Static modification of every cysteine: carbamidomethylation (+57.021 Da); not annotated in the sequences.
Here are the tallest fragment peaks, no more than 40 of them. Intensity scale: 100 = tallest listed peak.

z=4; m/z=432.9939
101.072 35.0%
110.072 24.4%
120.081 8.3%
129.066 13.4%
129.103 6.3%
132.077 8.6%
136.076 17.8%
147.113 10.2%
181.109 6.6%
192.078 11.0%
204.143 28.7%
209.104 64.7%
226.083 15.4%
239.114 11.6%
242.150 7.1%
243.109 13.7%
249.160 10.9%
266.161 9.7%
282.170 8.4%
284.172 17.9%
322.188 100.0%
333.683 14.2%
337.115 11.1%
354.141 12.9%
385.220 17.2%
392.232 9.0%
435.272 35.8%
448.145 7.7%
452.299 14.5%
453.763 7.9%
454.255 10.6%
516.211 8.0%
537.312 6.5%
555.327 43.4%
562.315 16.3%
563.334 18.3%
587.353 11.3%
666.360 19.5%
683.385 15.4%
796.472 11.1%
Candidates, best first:
1. AHLLQQNQLQGLTHK (very high, 99%)
PTMs: none
Molecular formula: C75H125N25O22
Cleavages seen: 10 of 14
Source protein: Osmiophilic body protein G377 (PF3D7_1250100, Q8I4T3)
Location: 2963-2977
Organism: Plasmodium falciparum
Identified fragments:
101.072  immonium Q
110.072  immonium H
129.103  y1-H2O
147.113  y1
181.109  a2
209.104  b2
239.114  TH internal
242.150  LQ internal
243.109  QN internal
266.161  y7+++
282.170  b5++
284.172  y2
322.188  b3
333.683  y6-NH3++
385.220  y3
435.272  b4
453.763  y8-H2O++
454.255  y8-NH3++
537.312  y5-H2O
555.327  y5
563.334  b5
666.360  y6-NH3
683.385  y6
796.472  y7

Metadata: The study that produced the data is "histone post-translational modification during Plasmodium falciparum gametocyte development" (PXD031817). Species of origin: Plasmodium falciparum 3D7. Sample conditions: strain: 3D7; material: gametocytes; extract: acid-extracted histones, in-gel digest. Protein digestion was performed with trypsin. Instrument | Q Exactive Plus.